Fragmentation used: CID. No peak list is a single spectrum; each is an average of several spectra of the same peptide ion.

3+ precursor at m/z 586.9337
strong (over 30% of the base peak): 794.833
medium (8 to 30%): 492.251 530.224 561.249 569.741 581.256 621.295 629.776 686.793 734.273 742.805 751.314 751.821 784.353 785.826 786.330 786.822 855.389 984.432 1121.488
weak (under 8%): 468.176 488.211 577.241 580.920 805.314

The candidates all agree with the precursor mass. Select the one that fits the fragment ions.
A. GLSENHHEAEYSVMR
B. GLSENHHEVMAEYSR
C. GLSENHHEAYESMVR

C, namely GLSENHHEAYESMVR.

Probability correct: 99%
Ions assigned: y(13)(2+) = 794.83; y(5) = 621.30; y(6) = 784.35; y(8) = 984.43; y(7) = 855.39; y(4) = 492.25; y(12)(2+) iso1 = 751.82; parent-NH3(3+) = 581.26; y(11)(2+) = 686.79; y(13)(3+) = 530.22; b(10)(2+) = 569.74; y(9)(2+) = 561.25; y(10)(2+) = 629.78; y(12)-NH3(2+) = 742.81; y(13)-H2O(2+) = 785.83; y(12)(2+) = 751.31; y(9) = 1121.49; int SENH = 468.18; b(9)(2+) = 488.21; parent-H2O(3+) = 580.92